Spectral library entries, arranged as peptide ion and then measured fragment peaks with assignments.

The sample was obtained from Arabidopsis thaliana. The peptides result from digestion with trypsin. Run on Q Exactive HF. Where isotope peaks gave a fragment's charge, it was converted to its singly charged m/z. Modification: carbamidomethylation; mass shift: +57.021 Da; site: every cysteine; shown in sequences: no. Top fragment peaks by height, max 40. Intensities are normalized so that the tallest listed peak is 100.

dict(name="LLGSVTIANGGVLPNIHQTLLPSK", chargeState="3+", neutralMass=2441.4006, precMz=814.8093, mz=np.array([187.144,199.181,226.118,227.176,284.197,327.163,331.198,339.203,353.219,357.213,371.232,382.171,440.250,442.304,444.282,452.287,553.335,787.461,787.950,804.431,917.520,923.533,1026.589,1030.590,1247.712,1360.795,1428.806,1573.905,1687.952,1758.989,1872.074,1956.074,1973.117,2072.203,2199.214,2216.247,2379.172,2397.203,2423.203,2441.213]), rel_int=np.array([5.7,32.3,5.6,16.7,6.8,13.5,53.4,7.3,9.5,5.5,6.9,5.6,11.0,5.7,9.1,6.7,7.9,8.6,6.1,6.3,17.8,10.4,5.0,5.7,100.0,37.2,8.2,7.3,17.4,45.9,15.6,5.0,28.7,8.8,5.1,15.0,9.9,32.0,8.9,53.3]), assignment=["","a2","","b2","b3","","y3","","b4-H2O","int(LGSV)","b4","","","","y4","b5-H2O","b6-H2O","y15++","","","","y8","","","y11","y12","","y15","y16","y17","y18","","y19","y20","y22-NH3","y22","","","",""])
How sure: 99%

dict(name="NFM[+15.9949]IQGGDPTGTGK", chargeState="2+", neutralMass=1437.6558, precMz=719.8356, mz=np.array([120.081,129.103,136.076,175.119,204.134,214.086,233.132,234.123,255.145,261.127,262.118,295.110,312.166,317.162,323.106,345.155,362.204,389.183,391.144,392.127,409.154,459.230,494.244,522.237,542.294,560.304,675.333,701.339,732.354,789.374,899.424,900.407,917.434,927.412,1030.517,1057.583,1113.557,1177.553,1324.611,1374.662]), rel_int=np.array([11.3,6.8,5.0,5.8,16.1,6.6,18.1,33.6,15.2,10.9,34.7,8.5,17.9,7.8,9.7,15.4,17.0,10.6,8.6,13.1,88.5,5.1,6.8,13.4,9.3,100.0,6.3,11.4,12.3,87.9,13.2,46.4,49.9,7.4,53.0,5.1,6.9,25.0,5.2,18.8]), assignment=["immonium F","y1-H2O","","","y2","","int(M[+15.9949]I-CO)","a2","","int(M[+15.9949]I)","b2","int(FM[+15.9949])","","","","b3-CH4SO","y4","int(M[+15.9949]IQ)","b3-H2O","b3-NH3","b3","","a4","b4","y6-H2O","y6","y7","","y8","y9","y10-H2O","y10-NH3","y10","","y11","","y12-CH4SO","y12","y13",""])
How sure: 99%

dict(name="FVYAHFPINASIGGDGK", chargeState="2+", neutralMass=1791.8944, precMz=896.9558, mz=np.array([129.102,136.075,147.113,204.134,209.104,219.149,247.144,257.140,285.135,356.171,372.166,376.182,410.207,433.203,481.246,519.236,546.287,578.330,590.309,618.304,633.320,704.357,737.377,765.371,818.403,825.414,1010.523,1028.536,1160.594,1175.604,1312.661,1342.680,1383.691,1383.702,1546.766,1546.781,1589.775,1774.881,1793.886,1916.995]), rel_int=np.array([6.9,6.9,4.3,14.9,5.3,12.4,14.5,5.5,12.9,6.8,11.6,5.4,15.6,26.8,10.0,6.4,9.2,4.0,25.9,34.7,10.3,5.7,16.3,47.1,11.1,4.9,7.6,100.0,4.9,40.2,39.4,4.4,4.5,10.0,19.0,4.0,4.6,12.6,56.9,15.7]), assignment=["y1-H2O","immonium Y","y1","y2","int(AH)","a2","b2","int(HF-CO)","int(HF)","int(AHF)","int(YAH)","y4","b3","y5","b4","int(YAHF)","y6","","a5","b5","y7","y8","a6","b6","y9","","y11-H2O","y11","b10","y12","y13","","","y14","y15","","b15","","",""])
How sure: 99%